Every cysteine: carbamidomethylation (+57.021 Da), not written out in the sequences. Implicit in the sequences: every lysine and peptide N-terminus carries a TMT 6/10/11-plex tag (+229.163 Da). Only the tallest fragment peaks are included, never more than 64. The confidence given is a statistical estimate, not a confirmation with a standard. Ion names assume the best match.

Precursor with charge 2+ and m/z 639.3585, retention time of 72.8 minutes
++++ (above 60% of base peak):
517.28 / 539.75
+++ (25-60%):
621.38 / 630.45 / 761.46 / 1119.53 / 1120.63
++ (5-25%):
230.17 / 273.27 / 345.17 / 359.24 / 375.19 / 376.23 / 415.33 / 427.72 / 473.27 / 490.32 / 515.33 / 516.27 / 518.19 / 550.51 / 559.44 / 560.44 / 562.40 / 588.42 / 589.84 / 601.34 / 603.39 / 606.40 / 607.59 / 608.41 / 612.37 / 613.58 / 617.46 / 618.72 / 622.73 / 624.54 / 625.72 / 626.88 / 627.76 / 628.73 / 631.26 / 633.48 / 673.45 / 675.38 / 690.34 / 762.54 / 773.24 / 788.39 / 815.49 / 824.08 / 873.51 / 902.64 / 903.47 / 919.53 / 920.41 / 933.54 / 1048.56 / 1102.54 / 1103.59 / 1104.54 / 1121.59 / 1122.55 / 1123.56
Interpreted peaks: y1 +K = 376.23; y2 +N = 490.32; y3 +L = 603.39; y4 +S = 690.34; y5 +A = 761.46; y7 +GD = 933.54; b1 +D = 345.17; b3 +GD = 517.28; b4 +A = 588.42; b5 +S = 675.38; b6 +L = 788.39; y1-NH3 = 359.24; y2-NH3 = 473.27; y4-NH3 = 673.45; parent-H2O^2 = 630.45; b3 M+1 = 518.19; y5 M+1 = 762.54
Match: DGDASLNK
Match probability: 0.99
PTMs: only the fixed ones
Chemical formula: C48[13C]8H94N12[15N]2O19
Precursor mass error: -0.3 ppm
Explained intensity: 38%
Protein match: Anillin (ANLN, Q9NQW6)
Residues: 264-271

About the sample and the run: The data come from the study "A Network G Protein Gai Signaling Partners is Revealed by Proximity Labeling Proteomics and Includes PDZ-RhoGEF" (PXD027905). The sample was sourced from Homo sapiens. The protein sample was treated with trypsin for digestion. Mass spectrometer Orbitrap Fusion, fragmentation CID. Expect fragment mass errors of up to 0.5 m/z.